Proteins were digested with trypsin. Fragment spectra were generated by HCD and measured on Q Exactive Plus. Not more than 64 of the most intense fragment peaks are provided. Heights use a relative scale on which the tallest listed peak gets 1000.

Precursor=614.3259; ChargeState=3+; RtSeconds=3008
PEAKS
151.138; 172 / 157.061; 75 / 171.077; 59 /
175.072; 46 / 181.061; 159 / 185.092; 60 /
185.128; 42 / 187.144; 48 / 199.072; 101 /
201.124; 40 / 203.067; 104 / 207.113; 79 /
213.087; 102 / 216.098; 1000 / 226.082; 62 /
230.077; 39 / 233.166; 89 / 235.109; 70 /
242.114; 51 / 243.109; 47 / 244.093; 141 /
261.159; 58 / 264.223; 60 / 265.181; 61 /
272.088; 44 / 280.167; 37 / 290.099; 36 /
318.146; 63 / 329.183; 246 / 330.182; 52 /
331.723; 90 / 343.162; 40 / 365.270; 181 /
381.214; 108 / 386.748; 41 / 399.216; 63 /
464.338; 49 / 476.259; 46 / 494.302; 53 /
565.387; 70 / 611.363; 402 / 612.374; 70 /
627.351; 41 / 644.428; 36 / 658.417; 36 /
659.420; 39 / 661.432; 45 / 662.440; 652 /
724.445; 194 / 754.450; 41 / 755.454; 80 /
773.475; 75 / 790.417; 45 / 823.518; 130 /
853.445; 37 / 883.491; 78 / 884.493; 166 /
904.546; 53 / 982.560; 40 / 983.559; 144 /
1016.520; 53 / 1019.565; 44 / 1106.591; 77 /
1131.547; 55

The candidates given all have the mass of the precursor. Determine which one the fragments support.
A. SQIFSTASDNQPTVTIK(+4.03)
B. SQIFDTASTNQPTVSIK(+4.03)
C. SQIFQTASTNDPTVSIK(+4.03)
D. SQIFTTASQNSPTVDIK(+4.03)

Answer: A (SQIFSTASDNQPTVTIK(+4.03)). Matched b and y ions per candidate: 12 for A, 5 for B, 5 for C and 5 for D.

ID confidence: confident
Assigned peaks: 151.138 (y1), 175.072 (int SD-28), 199.072 (b2-17), 201.124 (int TV), 203.067 (int SD), 207.113 (int FS-28), 216.098 (b2), 230.077 (int DN), 233.166 (int IF-28), 235.109 (int FS), 243.109 (int NQ), 261.159 (int IF), 264.223 (y2), 329.183 (b3), 331.723 (y6(2+)), 365.270 (y3), 386.748 (y7-18(2+)), 464.338 (y4), 565.387 (y5), 644.428 (y6-18), 662.440 (y6), 773.475 (y7-17), 904.546 (y8), 1019.565 (y9), 1106.591 (y10)